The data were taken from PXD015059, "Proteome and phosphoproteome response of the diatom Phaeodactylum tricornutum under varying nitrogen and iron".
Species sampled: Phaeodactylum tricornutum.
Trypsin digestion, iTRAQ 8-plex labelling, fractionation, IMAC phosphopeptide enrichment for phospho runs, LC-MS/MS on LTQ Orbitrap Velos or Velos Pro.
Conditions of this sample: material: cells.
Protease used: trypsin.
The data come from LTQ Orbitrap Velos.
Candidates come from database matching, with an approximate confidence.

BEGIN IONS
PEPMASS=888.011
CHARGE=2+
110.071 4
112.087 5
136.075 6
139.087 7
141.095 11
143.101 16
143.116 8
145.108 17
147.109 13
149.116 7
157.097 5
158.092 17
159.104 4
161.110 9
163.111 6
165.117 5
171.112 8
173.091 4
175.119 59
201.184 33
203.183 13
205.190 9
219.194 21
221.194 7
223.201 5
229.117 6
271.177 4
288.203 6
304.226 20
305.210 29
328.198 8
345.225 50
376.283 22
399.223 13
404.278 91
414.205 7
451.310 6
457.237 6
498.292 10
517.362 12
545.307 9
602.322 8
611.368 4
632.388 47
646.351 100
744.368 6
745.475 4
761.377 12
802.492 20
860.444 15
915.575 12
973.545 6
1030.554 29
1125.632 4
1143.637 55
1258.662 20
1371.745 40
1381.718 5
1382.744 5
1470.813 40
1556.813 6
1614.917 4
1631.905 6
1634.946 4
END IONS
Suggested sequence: (+304.21)-VLDLGLVDTAEGLR (very high, 99%)
Modified residues: an iTRAQ 8-plex tag on the N-terminus
Chemical formula: C71[13C]7H135N20[15N]O25
Matched intensity: 69%
Backbone bonds with an ion: 12 of 13
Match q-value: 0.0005
Species: Phaeodactylum tricornutum
Precursor neutral mass: 1774.007 Da
Stretches of unproven order: A10-E11
What each peak is: {"175.119": "y1", "288.203": "y2", "345.225": "y3", "545.307": "y5", "646.351": "y6", "761.377": "y7", "860.444": "y8", "973.545": "y9", "1030.554": "y10", "1143.637": "y11", "1258.662": "y12", "1371.745": "y13", "404.278": "b1", "517.362": "b2", "632.388": "b3", "745.475": "b4", "802.492": "b5", "915.575": "b6", "158.092": "y1-NH3", "271.177": "y2-NH3", "328.198": "y3-NH3", "457.237": "y4-NH3", "1125.632": "y11-H2O", "376.283": "a1", "143.116": "internal LG-CO", "171.112": "internal LG", "173.091": "internal TA", "229.117": "internal LD", "399.223": "internal LDLG", "112.087": "Imm-R-NH3", "305.210": "cleaved tag"}